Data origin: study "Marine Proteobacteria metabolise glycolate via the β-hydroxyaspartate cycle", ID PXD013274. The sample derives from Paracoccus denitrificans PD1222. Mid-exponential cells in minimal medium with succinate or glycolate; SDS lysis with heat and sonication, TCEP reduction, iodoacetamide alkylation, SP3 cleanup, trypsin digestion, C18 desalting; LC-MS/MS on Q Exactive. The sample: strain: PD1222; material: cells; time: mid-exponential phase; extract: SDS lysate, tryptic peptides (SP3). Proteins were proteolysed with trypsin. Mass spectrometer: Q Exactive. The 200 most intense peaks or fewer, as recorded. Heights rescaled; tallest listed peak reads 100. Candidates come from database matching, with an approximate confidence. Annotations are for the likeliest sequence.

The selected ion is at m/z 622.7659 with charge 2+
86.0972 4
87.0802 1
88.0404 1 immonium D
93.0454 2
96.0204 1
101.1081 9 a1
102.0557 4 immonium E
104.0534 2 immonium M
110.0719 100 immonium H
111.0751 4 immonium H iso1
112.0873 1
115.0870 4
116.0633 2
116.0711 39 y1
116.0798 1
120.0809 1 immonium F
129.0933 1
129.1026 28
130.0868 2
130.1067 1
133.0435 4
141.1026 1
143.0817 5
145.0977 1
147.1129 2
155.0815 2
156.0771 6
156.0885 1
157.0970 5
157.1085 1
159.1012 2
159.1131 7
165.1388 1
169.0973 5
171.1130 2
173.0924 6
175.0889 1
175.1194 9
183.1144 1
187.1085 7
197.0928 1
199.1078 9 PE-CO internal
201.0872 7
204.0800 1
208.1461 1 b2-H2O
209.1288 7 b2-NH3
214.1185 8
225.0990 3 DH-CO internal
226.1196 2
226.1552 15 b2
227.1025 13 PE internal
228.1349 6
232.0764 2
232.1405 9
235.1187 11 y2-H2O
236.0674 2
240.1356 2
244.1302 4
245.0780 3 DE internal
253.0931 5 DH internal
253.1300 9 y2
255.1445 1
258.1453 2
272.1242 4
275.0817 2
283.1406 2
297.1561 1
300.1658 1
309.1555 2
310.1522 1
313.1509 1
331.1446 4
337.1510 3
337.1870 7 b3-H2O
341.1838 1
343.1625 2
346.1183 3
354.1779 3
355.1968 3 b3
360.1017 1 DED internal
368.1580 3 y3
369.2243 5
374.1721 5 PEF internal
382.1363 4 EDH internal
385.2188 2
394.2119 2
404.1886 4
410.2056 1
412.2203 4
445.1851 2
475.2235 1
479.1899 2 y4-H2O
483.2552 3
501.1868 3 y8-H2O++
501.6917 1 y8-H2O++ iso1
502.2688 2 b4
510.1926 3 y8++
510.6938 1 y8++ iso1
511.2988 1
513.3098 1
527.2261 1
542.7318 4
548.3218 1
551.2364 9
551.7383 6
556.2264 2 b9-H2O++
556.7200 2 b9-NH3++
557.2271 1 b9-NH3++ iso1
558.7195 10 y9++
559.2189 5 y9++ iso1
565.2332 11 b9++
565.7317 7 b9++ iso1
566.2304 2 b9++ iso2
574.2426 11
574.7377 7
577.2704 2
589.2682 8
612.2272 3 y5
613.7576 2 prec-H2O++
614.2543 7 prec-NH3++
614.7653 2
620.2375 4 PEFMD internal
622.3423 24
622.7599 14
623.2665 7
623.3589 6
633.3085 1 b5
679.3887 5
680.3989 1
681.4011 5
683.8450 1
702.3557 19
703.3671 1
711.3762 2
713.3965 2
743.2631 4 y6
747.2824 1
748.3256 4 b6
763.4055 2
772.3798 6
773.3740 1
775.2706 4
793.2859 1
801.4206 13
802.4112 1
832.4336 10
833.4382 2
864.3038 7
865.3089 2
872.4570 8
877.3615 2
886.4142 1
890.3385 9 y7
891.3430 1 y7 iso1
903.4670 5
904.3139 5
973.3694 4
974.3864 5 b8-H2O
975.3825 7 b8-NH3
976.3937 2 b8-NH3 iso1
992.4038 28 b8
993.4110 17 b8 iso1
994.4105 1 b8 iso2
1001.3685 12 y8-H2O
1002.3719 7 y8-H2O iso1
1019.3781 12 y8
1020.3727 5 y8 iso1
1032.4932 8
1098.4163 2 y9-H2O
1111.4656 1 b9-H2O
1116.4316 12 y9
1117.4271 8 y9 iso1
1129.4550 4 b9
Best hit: KPEFMDEDHP (firm, 99%)
Formula: C54H77N13O19S; Error: -0.6 ppm; Bond coverage: 9 of 9; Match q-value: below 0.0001; From protein: Glycine oxidase (Pden_0041, A1AY14); Protein positions: 316-325; Measured neutral mass: 1243.517 Da
Another precursor seems to contribute: VNC[+57.0215]AVLNAGDGR (2+), giving y1 175.1194, b2 214.1185, y2 232.1405, y4 404.1886, b4 445.1851, y5 475.2235, y6 589.2682, y7 702.3557, y8 801.4206, y9 872.4570, y10 1032.4932